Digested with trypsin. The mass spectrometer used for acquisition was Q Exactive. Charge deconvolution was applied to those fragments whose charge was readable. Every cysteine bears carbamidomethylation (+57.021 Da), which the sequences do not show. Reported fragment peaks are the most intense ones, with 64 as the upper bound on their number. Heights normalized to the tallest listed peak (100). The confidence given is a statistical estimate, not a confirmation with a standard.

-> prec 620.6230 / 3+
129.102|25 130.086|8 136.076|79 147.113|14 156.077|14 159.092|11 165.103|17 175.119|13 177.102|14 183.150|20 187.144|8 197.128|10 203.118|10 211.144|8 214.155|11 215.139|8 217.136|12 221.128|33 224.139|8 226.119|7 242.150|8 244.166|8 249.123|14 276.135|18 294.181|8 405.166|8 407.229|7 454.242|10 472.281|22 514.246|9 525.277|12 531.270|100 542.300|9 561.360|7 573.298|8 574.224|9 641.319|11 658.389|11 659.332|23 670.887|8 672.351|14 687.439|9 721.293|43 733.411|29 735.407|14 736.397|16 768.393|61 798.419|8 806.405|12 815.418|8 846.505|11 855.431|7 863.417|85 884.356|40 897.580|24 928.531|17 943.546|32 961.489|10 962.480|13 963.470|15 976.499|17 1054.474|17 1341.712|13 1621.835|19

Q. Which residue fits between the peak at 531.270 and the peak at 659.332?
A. Gap of 128.062 observed, consistent with residue mass 128.059 for glutamine (Q).

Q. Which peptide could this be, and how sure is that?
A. {"AHDSYFYLGFQPQMR": "99%"}

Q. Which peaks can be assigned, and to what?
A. imm(Y) (136.076), y1 (175.119), y4-NH3 (514.246), y4 (531.270), b5 (574.224), y5 (659.332), b6 (721.293), y6 (806.405), y7 (863.417), b7 (884.356), y8 (976.499), b9 (1054.474)